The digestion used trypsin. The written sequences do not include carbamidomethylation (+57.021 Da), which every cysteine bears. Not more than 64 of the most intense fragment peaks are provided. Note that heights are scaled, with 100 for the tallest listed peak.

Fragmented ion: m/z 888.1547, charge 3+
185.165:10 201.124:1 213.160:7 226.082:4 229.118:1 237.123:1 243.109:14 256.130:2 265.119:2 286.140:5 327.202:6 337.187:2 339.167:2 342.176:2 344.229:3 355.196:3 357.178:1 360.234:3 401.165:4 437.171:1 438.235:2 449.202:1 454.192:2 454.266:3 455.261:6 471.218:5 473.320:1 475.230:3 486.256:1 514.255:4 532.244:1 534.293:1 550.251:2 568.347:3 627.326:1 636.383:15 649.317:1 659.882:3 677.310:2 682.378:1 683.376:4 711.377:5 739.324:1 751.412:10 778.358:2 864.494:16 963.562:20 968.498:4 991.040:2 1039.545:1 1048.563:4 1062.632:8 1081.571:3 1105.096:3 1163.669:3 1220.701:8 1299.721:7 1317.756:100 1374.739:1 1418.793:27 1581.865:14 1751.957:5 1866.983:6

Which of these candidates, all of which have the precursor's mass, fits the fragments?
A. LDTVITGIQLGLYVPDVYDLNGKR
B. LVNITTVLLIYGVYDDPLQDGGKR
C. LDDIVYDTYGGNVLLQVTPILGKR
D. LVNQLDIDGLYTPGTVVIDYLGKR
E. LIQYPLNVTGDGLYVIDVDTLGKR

Pick D, LVNQLDIDGLYTPGTVVIDYLGKR. Matched ions (b and y): 2 for A, 3 for B, 3 for C, 21 for D and 2 for E.

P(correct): 0.99
Peak identities: 360.234 = y3, 473.320 = y4, 636.383 = y5, 751.412 = y6, 864.494 = y7, 963.562 = y8, 1062.632 = y9, 1163.669 = y10, 1220.701 = y11, 1317.756 = y12, 1418.793 = y13, 1581.865 = y14, 1751.957 = y16, 1866.983 = y17, 213.160 = b2, 327.202 = b3, 455.261 = b4, 568.347 = b5, 683.376 = b6, 968.498 = b9, 1081.571 = b10, 1299.721 = y12-18, 1039.545 = y19-17(2+), 438.235 = b4-17, 185.165 = a2, 201.124 = internal-TV, 229.118 = internal-LD, 237.123 = internal-YT-28, 243.109 = internal-NQ, 256.130 = internal-TPG, 265.119 = internal-YT, 286.140 = internal-IDG, 342.176 = internal-VNQ, 355.196 = internal-PGTV, 357.178 = internal-QLD, 401.165 = internal-DIDG, 449.202 = internal-DGLY, 454.266 = internal-PGTVV, 471.218 = internal-NQLD